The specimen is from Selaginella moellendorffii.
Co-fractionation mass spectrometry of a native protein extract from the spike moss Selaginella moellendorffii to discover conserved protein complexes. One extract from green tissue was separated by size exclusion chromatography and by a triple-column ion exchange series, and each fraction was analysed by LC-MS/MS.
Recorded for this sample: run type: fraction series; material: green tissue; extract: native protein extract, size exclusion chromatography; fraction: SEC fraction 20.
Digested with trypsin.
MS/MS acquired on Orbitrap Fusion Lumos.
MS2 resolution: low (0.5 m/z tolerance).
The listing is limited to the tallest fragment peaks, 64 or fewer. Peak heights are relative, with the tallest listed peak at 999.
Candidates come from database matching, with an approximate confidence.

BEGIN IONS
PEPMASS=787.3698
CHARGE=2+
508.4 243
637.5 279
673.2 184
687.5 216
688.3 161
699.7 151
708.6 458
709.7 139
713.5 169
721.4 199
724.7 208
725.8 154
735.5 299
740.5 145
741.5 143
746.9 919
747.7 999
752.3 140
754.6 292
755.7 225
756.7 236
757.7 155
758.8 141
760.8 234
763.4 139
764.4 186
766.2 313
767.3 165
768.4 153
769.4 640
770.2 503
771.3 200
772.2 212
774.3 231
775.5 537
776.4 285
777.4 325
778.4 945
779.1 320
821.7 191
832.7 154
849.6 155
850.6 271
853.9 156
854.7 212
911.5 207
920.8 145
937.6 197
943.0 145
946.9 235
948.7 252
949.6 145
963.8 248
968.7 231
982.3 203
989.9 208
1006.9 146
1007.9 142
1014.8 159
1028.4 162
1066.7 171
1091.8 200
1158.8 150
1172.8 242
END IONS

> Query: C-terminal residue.
R, that is, arginine.

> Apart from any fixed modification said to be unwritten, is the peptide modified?
Yep: oxidation on M7.

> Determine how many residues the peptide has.
Its length is 14 residues.

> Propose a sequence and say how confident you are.
* AENSGFM(+15.99)IAEGLYR, 99%

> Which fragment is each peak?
[(778.4, "parent-H2O 2+"), (708.6, "y6"), (735.5, "b7-H2O"), (637.5, "y5"), (508.4, "y4"), (1172.8, "y10"), (968.7, "y8"), (687.5, "y12 2+"), (937.6, "b9"), (821.7, "y7"), (709.7, "y6 isotope")]

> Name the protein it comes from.
MalT-like TPR region domain-containing protein (SELMODRAFT_438197, D8QUY8), residues 263 to 276; the same sequence is also encoded elsewhere (other genes: 1).